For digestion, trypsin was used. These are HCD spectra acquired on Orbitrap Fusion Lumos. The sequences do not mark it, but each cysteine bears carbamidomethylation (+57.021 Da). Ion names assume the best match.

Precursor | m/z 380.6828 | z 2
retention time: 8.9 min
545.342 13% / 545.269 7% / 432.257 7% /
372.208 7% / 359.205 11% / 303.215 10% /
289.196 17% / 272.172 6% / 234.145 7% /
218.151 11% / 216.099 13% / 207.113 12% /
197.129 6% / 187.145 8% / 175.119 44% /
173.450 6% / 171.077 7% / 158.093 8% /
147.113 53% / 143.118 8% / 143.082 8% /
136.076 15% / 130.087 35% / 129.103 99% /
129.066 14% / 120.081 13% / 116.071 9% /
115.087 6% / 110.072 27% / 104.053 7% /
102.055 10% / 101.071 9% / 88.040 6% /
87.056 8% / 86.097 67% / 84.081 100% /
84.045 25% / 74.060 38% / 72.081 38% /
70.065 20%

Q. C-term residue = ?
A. Arginine, written R.

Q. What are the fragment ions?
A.
  175.119 y1 +R
  272.172 y2 +P
  359.205 y3 +S
  545.269 y5 +AD
  216.099 b2 +TN
  158.093 y1-NH3
  74.060 a1
  70.065 imm P
  87.056 imm N
  88.040 imm D

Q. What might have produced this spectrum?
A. TNADSPR (highly likely, 95%)

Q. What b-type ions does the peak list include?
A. b2.

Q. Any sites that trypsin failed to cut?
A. Count: 0.

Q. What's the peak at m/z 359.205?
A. Peak m/z 359.205 -> y3: the last 3 residues (SPR), charge 1+.

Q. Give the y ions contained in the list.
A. y1, y2, y3 and y5.